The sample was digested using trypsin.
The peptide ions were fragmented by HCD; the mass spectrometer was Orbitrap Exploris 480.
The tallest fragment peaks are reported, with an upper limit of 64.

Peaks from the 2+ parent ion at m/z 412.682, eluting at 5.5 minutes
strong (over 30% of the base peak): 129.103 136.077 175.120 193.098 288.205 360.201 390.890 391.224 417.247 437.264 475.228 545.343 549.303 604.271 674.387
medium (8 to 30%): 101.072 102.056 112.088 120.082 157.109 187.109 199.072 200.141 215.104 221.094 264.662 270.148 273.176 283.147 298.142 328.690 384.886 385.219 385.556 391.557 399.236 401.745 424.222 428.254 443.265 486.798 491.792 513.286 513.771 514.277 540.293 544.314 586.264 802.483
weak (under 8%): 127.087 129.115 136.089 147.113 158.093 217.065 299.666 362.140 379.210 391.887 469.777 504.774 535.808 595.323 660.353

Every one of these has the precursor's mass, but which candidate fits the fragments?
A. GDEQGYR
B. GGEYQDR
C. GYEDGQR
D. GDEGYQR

Answer: C
The matched b and y ions number 1 for A, 1 for B, 5 for C and 1 for D.

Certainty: 0.95
Peaks accounted for: y1+ +R 175.120; y3+ +GQ 360.201; y4+ +D 475.228; y5+ +E 604.271; b2+ +GY 221.094; y1-H2O+ 157.109; y1-NH3+ 158.093; y5-H2O+ 586.264; a2+ 193.098; immonium Q 101.072; immonium E 102.056; immonium R-NH3 112.088; immonium R 129.115; immonium Y 136.077
Probable co-eluting peptide: M[Oxidation]DVAKEKELR, 3+, precursor 412.22. Ions: y2+ 288.205; b3+ 362.140; y3+ 417.247; y4+ 545.343; y5+ 674.387; y6+ 802.483